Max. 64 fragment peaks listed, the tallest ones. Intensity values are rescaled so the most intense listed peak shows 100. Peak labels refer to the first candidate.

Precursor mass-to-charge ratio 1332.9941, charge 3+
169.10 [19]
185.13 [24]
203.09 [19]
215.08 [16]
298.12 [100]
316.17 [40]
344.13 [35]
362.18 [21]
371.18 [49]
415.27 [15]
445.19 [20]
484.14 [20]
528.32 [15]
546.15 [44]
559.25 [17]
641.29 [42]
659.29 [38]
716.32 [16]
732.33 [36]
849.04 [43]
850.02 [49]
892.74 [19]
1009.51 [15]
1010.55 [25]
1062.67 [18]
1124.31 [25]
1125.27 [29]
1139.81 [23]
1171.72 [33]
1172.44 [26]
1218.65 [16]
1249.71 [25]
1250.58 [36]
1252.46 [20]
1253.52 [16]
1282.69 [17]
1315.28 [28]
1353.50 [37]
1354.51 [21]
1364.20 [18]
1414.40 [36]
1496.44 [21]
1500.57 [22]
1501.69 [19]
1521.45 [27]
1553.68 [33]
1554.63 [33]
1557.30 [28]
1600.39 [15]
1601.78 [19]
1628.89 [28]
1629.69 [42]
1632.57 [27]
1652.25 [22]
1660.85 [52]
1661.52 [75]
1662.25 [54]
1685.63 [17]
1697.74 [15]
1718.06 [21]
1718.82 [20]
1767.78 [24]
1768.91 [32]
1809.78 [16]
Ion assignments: 298.12 = b3-18; 1660.85 = y30^2; 371.18 = y3; 546.15 = b5-18; 849.04 = y14^2; 316.17 = b3; 659.29 = b6-18; 1353.50 = y11; 732.33 = y6; 1414.40 = y25^2; 1171.72 = y20^2; 1553.68 = y27^2; 1768.91 = y15+i; 1632.57 = y29^2; 1249.71 = y22^2; 1124.31 = y9; 1767.78 = y15; 185.13 = b2-18; 1652.25 = y30-17^2 or y30-18^2; 1500.57 = y12; 1354.51 = y11+i; 1252.46 = y10; 484.14 = y4; 445.19 = b4-18; 203.09 = b2; 1501.69 = y12+i; 1062.67 = y18^2; 716.32 = b7-18; 1009.51 = y8
Sequence: TTIFTLGSADYTVEGVAM[+15.9949]KLDAPVFTQDNYTM[+15.9949]LPVR, probability 0.99
Molecular formula: C178H278N42O58S2
Theoretical neutral mass: 3995.9537 Da
Precursor mass error: +1.7 ppm
Explained intensity: 50%
Taxon: Filifactor alocis
Measured neutral mass: 3995.960 Da

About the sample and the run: The origin of the sample is Filifactor alocis. The sample: material: cells; medium: fastidious anaerobe agar; time: 3 days; extract: tryptic digest (PreOmics iST). The protease here was trypsin. Instrument used: Orbitrap Fusion. Fragmentation used: HCD. Fragments were measured at unit resolution, so match them within 0.5 m/z.